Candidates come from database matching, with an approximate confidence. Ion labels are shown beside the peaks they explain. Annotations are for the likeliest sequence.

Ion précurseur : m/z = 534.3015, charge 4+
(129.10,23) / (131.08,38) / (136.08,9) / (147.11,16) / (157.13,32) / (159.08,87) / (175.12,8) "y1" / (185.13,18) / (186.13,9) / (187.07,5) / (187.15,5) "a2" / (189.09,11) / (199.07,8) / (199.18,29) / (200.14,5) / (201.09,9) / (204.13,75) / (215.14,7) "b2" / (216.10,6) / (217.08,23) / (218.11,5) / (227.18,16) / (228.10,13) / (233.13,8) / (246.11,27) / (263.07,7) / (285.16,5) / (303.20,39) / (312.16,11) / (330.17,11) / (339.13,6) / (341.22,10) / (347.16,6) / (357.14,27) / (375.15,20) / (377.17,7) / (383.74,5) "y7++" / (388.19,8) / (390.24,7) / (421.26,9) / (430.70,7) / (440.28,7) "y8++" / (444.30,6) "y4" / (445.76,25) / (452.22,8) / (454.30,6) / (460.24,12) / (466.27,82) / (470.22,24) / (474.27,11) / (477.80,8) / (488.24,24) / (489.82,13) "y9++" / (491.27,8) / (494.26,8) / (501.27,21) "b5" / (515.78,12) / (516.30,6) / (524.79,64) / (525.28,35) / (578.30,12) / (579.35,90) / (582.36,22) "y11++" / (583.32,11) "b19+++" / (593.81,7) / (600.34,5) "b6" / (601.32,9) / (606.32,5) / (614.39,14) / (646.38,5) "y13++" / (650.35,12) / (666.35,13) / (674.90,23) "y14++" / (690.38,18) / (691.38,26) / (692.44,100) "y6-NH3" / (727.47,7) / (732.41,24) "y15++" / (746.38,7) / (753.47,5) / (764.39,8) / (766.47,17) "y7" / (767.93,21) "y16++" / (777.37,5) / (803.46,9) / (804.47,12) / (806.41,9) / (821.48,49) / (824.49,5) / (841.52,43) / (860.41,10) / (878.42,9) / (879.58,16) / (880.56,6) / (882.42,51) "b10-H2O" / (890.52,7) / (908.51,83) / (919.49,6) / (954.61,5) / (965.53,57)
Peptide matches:
1. ITTNAVADGGANAVLGHKGLVR (very likely, 90%)
Calculated monoisotopic mass: 2133.1654 Da
Error: +5.4 ppm
Share of listed intensity explained: 19%
Bond coverage: 13 of 21
From protein: 2-amino-3,7-dideoxy-D-threo-hept-6-ulosonate synthase (aroA', Q6LZE3)
Protein positions: 49-70
Precursor neutral mass: 2133.177 Da
Order not fixed by the main ion series: I1-T2, T3-A5, G10-A11, N12-A13, G16-K18, L20-V21
Apparently also in the isolation window: TGSELIYVGK (2+), giving y1 147.11, b2 159.08, y2 204.13, b3 246.11, y3 303.20, b4 375.15, y4 466.27, b5 488.24, y5 579.35, b6 601.32, b7 764.39, y7 821.48, y8 908.51, y9 965.53

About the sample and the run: The study covers Nitratidesulfovibrio vulgaris str. Hildenborough and Methanococcus maripaludis S2. Conditions of this sample: treatment: monoculture; material: whole cells; medium: CCMA medium, anaerobic, 37 °C; time: stationary phase. Proteins were digested with trypsin. Instrument: Orbitrap Exploris 480; fragmentation: HCD.